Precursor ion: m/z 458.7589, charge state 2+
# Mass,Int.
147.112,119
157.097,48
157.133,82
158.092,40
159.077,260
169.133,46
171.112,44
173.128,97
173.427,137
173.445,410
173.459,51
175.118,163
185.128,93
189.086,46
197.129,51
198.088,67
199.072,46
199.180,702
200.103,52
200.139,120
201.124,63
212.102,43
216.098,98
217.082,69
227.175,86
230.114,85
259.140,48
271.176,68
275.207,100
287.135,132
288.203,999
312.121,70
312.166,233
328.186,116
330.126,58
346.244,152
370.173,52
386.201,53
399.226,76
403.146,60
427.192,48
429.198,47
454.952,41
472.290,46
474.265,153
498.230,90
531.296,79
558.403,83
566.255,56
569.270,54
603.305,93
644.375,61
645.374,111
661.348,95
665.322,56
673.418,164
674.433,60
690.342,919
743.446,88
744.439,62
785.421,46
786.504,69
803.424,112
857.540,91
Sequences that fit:
- LISEADLR - 0.99
Modified residues: none
Formula: C39H69N11O14
Calculated monoisotopic mass: 915.5025 Da
Mass error: +0.8 ppm
Intensity explained: 48%
Bond coverage: 6 of 7
Protein match: Ethanolamine utilization protein (CD630_19210, Q187N1)
Protein's organism: Clostridioides difficile
Peak annotations:
ion	m/z
y1-NH3	158.092
IS-CO internal	173.128
y1	175.118
SE-CO internal	189.086
SE-H2O internal	199.072
a2	199.180
IS internal	201.124
SE internal	217.082
b2	227.175
y2-NH3	271.176
y2	288.203
y3-NH3	386.201
SEAD internal	403.146
EADL internal	429.198
y4	474.265
y5	603.305
y6	690.342
y7-H2O	785.421
y7	803.424
Likely co-fragmented peptide: TGAASGAAIDVLAKK/3 at m/z 458.26, with y1 147.112, b2 159.077, b3 230.114, y2 275.207, y3 346.244, y6 673.418, y7 786.504, y8 857.540

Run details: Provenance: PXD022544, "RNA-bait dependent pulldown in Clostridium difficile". The sample was obtained from Clostridioides difficile 630. Recorded for this sample: strain: 630; material: cell lysate; extract: RNA-bait pull-down eluate (streptavidin beads). Digestion: trypsin. Run on Orbitrap Fusion, fragmented with HCD.